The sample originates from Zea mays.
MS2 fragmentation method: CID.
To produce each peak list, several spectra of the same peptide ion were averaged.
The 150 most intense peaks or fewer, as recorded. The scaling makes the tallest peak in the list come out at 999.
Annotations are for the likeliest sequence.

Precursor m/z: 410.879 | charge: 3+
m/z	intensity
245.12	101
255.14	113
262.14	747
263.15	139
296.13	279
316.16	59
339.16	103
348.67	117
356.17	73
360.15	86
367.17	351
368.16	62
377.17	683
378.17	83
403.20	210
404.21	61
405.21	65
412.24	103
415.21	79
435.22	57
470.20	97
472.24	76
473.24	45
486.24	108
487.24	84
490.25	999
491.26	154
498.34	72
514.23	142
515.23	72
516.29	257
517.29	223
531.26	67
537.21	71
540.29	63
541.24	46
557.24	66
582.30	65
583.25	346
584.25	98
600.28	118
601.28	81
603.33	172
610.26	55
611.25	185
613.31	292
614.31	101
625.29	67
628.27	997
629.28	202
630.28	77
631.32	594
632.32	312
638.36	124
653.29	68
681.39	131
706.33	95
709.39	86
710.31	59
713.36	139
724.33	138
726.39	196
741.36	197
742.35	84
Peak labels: 262.14 y2, 377.17 y3, 490.25 y4, 603.33 y5, 296.13 b3, 367.17 b4, 514.23 b5, 628.27 b6, 741.36 b7, 245.12 y2-NH3, 360.15 y3-NH3, 472.24 y4-H2O, 610.26 b6-H2O, 611.25 b6-NH3, 724.33 b7-NH3, 486.24 a5, 600.28 a6, 713.36 a7, 356.17 int HAF, 470.20 int HAFN, 368.16 b4 M+1, 378.17 y3 M+1, 473.24 y4-H2O M+1, 491.26 y4 M+1, 515.23 b5 M+1, 601.28 a6 M+1, 629.28 b6 M+1, 630.28 b6 M+2, 742.35 b7 M+1
Likeliest peptide: ASHAFNILDSR 99%
Modifications: none; Elemental formula: C53H83N17O17; Calculated monoisotopic mass: 1229.6153 Da; Share of listed intensity explained: 58%; Bonds covered: 7 of 10; Residues whose order the peaks leave open: A1-H3, S10-R11